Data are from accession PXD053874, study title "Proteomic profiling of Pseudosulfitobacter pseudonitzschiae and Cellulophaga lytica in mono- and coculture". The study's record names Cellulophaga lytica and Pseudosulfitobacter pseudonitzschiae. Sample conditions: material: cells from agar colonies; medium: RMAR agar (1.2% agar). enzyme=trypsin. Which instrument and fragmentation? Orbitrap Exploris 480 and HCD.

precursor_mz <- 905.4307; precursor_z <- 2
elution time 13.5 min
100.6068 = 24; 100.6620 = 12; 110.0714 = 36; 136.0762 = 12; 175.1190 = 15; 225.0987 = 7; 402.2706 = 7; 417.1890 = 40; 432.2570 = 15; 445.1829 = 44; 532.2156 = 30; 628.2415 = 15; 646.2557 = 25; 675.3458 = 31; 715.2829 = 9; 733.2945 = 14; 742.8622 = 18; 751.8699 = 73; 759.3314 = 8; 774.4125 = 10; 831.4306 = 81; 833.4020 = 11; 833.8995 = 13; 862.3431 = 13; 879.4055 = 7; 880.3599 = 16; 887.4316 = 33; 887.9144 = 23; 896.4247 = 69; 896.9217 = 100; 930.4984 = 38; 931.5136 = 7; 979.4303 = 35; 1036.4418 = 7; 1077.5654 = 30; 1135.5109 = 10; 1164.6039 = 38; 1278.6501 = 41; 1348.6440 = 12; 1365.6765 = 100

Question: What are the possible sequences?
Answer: GSYHSNSFVGVNEKER
Confidence in the match: confident

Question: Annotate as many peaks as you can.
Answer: 175.1190 (y1), 432.2570 (y3), 675.3458 (y5), 774.4125 (y6), 831.4306 (y7), 930.4984 (y8), 1077.5654 (y9), 1164.6039 (y10), 1278.6501 (y11), 1365.6765 (y12), 751.8699 (y13^2), 833.4020 (y14^2), 445.1829 (b4), 532.2156 (b5), 646.2557 (b6), 733.2945 (b7), 880.3599 (b8), 979.4303 (b9), 1036.4418 (b10), 1135.5109 (b11), 1348.6440 (y12-17), 742.8622 (y13-18^2), 628.2415 (b6-18), 715.2829 (b7-18), 862.3431 (b8-18), 417.1890 (a4), 896.4247 (prec-18^2), 896.9217 (prec-17^2), 225.0987 (int(HS)), 110.0714 (immonium H), 136.0762 (immonium Y), 833.8995 (y14^2 isotope)

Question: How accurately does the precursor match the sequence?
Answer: The calculated m/z is 905.4294, so the error is +1.5 ppm.

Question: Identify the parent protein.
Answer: Peptidase S9B dipeptidylpeptidase IV domain protein (Celly_3205, F0REK7, Cellulophaga lytica), residues 456 to 471.

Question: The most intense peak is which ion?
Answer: m/z 1365.6765: y12, the last 12 residues (SNSFVGVNEKER), charge 1+.

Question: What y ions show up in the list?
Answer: y1, y3, y5, y6, y7, y8, y9, y10, y11, y12, y13 and y14.